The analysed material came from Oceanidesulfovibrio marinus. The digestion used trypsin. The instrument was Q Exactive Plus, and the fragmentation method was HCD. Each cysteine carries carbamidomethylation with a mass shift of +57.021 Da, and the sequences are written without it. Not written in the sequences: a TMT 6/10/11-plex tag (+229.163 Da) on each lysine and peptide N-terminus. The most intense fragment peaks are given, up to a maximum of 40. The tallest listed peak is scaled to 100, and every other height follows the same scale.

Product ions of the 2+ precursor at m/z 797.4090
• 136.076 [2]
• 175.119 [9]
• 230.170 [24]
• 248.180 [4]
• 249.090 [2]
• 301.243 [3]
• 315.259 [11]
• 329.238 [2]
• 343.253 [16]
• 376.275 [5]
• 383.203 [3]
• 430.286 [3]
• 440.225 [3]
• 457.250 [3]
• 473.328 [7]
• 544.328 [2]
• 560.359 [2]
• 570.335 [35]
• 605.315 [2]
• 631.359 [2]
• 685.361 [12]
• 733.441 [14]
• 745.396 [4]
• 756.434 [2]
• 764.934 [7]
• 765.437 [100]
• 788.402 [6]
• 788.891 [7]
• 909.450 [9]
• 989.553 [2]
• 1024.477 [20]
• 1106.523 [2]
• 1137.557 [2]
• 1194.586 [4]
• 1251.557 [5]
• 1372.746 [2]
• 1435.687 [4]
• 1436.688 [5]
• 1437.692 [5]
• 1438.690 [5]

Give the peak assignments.
175.119	y(1)
457.250	y(5)
570.335	y(6)
685.361	y(7)
1251.557	y(12)
343.253	b(1)
430.286	b(2)
544.328	b(3)
631.359	b(4)
909.450	b(6)
1024.477	b(7)
1137.557	b(8)
1194.586	b(9)
383.203	y(4)-NH3
440.225	y(5)-NH3
315.259	a(1)
788.402	precursor-H2O++
788.891	precursor-NH3++
136.076	imm. Y
230.170	whole tag

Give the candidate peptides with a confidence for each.
1. LSNSYDDLGPAGR 99%

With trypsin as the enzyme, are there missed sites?
It has none.

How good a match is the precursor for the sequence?
The m/z calculates to 797.4071, so the error is +2.3 ppm.